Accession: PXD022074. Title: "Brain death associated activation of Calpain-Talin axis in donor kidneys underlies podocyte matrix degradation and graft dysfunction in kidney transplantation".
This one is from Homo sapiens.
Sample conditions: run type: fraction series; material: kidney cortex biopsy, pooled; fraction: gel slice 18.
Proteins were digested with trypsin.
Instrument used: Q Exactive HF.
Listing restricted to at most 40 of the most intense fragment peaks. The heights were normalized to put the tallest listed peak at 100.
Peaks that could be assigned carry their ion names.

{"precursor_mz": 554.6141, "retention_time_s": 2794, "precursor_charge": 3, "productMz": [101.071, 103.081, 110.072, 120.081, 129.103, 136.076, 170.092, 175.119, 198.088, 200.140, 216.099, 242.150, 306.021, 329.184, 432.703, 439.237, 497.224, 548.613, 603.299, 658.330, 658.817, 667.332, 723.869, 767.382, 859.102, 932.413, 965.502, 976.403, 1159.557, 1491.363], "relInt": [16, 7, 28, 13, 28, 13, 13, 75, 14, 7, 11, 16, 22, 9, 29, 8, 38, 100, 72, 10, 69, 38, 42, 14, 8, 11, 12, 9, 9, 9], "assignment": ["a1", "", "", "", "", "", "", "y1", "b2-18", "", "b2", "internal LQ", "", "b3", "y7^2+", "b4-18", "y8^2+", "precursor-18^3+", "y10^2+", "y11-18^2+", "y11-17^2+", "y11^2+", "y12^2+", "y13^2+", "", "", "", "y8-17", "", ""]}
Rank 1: QSLQVIESAMERDR (secure, 99%)
Chemical formula: C67H116N22O25S; Calculated mass: 1660.8203 Da; Error: +0.1 ppm; Backbone bonds with an ion: 7 of 13; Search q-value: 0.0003; Organism: Homo sapiens; Order taken from the database: V5-I6, S8-D13